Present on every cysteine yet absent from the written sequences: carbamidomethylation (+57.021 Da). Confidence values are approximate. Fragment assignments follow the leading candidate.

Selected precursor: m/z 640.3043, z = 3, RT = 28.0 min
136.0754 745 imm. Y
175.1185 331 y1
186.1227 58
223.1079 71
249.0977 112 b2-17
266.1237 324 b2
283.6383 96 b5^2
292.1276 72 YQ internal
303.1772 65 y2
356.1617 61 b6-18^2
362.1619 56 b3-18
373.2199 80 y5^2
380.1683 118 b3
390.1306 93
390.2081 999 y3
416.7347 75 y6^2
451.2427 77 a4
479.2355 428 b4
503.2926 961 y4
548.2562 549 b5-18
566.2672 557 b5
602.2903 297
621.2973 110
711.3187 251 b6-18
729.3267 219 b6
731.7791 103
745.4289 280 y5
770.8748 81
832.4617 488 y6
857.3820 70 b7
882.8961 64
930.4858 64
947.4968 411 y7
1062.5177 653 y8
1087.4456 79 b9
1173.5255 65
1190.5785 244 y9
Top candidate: HQNVSYQDDSK[+114.0429]LSQR (firm)
Mods: a diglycine remnant of ubiquitin on K11; Mass error: -1.0 ppm; Share of listed intensity explained: 89%; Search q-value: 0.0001; Protein: L-aminoadipate-semialdehyde dehydrogenase-phosphopantetheinyl transferase (Aasdhppt, Q9CQF6); Location: 253-267; Organism: Mus musculus; Precursor neutral mass: 1917.891 Da

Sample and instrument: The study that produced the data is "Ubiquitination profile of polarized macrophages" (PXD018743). The sample comes from Mus musculus. Proteolysis: trypsin. Peptides were fragmented with HCD and the spectra were recorded on Q Exactive.